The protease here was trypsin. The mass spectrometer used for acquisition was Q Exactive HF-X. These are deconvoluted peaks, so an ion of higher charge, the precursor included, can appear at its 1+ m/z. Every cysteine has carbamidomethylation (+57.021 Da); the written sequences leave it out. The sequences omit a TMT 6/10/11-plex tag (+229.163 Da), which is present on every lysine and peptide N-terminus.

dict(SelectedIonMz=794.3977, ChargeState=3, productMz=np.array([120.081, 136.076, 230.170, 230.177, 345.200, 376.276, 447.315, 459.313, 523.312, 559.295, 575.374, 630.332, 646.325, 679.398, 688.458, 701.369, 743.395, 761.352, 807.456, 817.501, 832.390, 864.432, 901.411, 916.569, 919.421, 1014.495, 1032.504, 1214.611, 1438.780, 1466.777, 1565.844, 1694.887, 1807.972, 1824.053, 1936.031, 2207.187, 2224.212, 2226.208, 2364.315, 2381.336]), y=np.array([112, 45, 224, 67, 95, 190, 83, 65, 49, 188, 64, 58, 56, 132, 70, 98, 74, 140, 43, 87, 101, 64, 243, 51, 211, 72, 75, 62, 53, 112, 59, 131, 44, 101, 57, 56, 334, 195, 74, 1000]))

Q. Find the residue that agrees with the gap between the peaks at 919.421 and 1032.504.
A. With a residue mass of 113.084, leucine or isoleucine (L/I) matches the gap of 113.083.

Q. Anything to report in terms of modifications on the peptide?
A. Yes, the peptide bears oxidation on M16.

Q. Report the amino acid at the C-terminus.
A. K, that is, lysine.

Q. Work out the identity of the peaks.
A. immonium F 120.081, immonium Y 136.076, whole tag 230.170, y(1)+ 376.276, y(2)-CH4SO+ 459.313, y(2)+ 523.312, b(4)+ 646.325, y(4)-CH4SO+ 679.398, y(4)+ 743.395, b(5)+ 761.352, y(5)-CH4SO+ 807.456, b(6)+ 832.390, b(7)-H2O+ 901.411, b(7)+ 919.421, b(8)-H2O+ 1014.495, b(8)+ 1032.504, b(10)-H2O+ 1214.611

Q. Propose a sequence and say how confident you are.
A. {"SEAEDASLLSFMQGYM[Oxidation]K": 0.99}